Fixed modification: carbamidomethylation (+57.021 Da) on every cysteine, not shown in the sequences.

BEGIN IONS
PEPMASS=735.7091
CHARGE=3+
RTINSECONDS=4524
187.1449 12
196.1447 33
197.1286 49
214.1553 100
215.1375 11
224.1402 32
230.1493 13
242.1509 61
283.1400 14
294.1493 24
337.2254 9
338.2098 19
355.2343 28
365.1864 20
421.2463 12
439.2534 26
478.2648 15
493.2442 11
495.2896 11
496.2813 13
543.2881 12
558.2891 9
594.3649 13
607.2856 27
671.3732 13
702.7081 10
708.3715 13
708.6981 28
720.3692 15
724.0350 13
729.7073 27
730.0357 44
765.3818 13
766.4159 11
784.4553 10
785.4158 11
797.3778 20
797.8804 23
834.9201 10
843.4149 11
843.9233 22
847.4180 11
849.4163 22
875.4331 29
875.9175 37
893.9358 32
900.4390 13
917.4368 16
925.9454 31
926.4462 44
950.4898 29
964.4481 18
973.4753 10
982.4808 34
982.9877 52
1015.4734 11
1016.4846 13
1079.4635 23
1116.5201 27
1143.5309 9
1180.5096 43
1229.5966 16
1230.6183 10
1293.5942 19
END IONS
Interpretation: QLLTGVGDKLTDDELNQAM(ox)K
Posterior probability: 99%
Competing matches: -
Molecular formula: C92H157N25O35S
Precursor error: +2.7 ppm
Intensity explained: 78%
Bonds covered: 14 of 19
Observed mass: 2204.105 Da
Annotation: internal-LT-CO (187.1449) | internal-LT-H2O (197.1286) | a2 (214.1553) | internal-LT (215.1375) | b2-H2O (224.1402) | y2-CH4SO (230.1493) | b2 (242.1509) | y2 (294.1493) | b3-H2O (337.2254) | b3-NH3 (338.2098) | b3 (355.2343) | y3 (365.1864) | b4-NH3 (439.2534) | y4 (493.2442) | b5-H2O (495.2896) | b5-NH3 (496.2813) | y5-CH4SO (543.2881) | b6-H2O (594.3649) | y5 (607.2856) | y6 (720.3692) | parent-H2O 3+ (729.7073) | parent-NH3 3+ (730.0357) | y14-CH4SO 2+ (765.3818) | b8-H2O (766.4159) | y7-CH4SO (785.4158) | y14 2+ (797.3778) | y14 2+ 13C (797.8804) | y7 (849.4163) | y16 2+ (875.4331) | y8-CH4SO (900.4390) | y17-NH3 2+ (917.4368) | y17 2+ (925.9454) | y17 2+ 13C (926.4462) | y18-CH4SO 2+ (950.4898) | y8 (964.4481) | y18-H2O 2+ (973.4753) | y18 2+ (982.4808) | y18 2+ 13C (982.9877) | y9-CH4SO (1015.4734) | y9-CH4SO 13C (1016.4846) | y9 (1079.4635) | y10-CH4SO (1116.5201) | y10 (1180.5096) | y11-CH4SO (1229.5966) | y11 (1293.5942)

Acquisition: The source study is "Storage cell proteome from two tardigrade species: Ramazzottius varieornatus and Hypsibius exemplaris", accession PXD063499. Species in the dataset: Ramazzottius varieornatus and Hypsibius exemplaris. Sample details: material: storage cells; treatment: starved 48 h. The peptides come from proteins digested with trypsin. The measurements used Orbitrap Exploris 480 as the mass spectrometer and HCD for fragmentation.